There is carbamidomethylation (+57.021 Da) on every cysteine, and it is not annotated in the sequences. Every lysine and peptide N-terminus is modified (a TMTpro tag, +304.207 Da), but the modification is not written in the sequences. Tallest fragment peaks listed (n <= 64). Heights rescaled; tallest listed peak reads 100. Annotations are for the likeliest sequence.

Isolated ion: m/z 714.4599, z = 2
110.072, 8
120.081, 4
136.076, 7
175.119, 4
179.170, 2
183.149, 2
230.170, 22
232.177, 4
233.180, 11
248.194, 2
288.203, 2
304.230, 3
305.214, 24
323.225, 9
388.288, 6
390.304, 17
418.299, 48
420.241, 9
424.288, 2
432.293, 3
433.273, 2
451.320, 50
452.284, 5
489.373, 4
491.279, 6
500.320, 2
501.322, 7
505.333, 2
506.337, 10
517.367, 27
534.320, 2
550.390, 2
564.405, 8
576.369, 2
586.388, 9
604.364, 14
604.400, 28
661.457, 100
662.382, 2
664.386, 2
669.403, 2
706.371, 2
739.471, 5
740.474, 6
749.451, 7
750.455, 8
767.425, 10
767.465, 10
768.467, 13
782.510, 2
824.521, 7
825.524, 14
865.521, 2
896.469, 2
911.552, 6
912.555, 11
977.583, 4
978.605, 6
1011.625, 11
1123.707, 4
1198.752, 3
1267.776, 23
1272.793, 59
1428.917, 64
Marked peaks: 451.320 -> y1, 564.405 -> y2, 661.457 -> y3, 824.521 -> y4, 911.552 -> y5, 418.299 -> b1, 517.367 -> b2, 604.400 -> b3, 767.465 -> b4, 586.388 -> b3-H2O, 749.451 -> b4-H2O, 390.304 -> a1, 489.373 -> a2, 739.471 -> a4, 136.076 -> immonium Y, 305.214 -> tag ion
Matches:
1) LVSYPLK [firm]
Modified residues: only the fixed ones
Elemental formula: C56[13C]14H116N10[15N]4O16
Monoisotopic mass: 1426.9045 Da
Intensity explained: 47%
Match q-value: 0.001
Protein: PGC-1 and ERR-induced regulator in muscle protein 1 (PERM1, A0A9F2R8S9)
Protein positions: 400-406
Order taken from the database: none

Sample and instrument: The biological material was derived from Python bivittatus. Recorded for this sample: material: heart ventricle tissue; mixed: pooled feeding timepoints (TMT multiplex). Enzyme: trypsin. Data were collected on Q Exactive HF-X. The software merged each recognised isotope cluster into one peak at charge 1.